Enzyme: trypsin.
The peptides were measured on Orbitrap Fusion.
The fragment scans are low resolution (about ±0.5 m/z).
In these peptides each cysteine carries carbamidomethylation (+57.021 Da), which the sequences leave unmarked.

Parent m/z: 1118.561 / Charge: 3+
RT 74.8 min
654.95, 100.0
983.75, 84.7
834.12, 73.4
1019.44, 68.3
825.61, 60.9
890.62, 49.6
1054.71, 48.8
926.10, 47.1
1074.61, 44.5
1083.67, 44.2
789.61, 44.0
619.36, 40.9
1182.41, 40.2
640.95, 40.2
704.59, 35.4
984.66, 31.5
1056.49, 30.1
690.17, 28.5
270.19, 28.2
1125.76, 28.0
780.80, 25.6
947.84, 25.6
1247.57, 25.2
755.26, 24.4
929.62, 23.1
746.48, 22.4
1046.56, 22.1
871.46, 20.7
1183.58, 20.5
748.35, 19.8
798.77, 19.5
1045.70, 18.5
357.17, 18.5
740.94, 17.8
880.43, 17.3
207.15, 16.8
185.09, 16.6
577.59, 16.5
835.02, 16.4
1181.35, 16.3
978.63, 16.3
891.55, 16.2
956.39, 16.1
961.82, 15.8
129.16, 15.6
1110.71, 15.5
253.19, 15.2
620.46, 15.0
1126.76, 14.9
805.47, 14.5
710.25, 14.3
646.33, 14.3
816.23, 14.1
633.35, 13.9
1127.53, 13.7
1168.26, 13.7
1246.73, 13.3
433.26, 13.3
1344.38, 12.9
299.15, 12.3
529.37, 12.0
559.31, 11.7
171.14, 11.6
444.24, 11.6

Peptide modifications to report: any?
Yes, this peptide has oxidation on M31.

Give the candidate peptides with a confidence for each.
LRHPDEPAGTPHVTSALADAAGPVIAVSDWM[+15.9949]R
P(correct): 99%

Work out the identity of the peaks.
{"y5": 710.25, "y7 +AV": 880.43, "y11": 1246.73, "b2 +LR": 270.19, "b5 +HPD": 619.36, "b6 +E": 748.35, "b10": 1074.61, "b12(2+) +PH": 654.95, "b13(2+) +V": 704.59, "b15(2+) +TS": 798.77, "b16(2+) +A": 834.12, "b17(2+) +L": 890.62, "b18(2+) +A": 926.10, "b19(2+) +D": 983.75, "b20(2+) +A": 1019.44, "b21(2+) +A": 1054.71, "b24(2+) +GPV": 1181.35, "b9-NH3": 956.39, "b10-H2O": 1056.49, "b21-H2O(2+)": 1045.70, "b5 iso1": 620.46}

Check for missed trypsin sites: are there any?
Yes; the enzyme missed 1, after R2.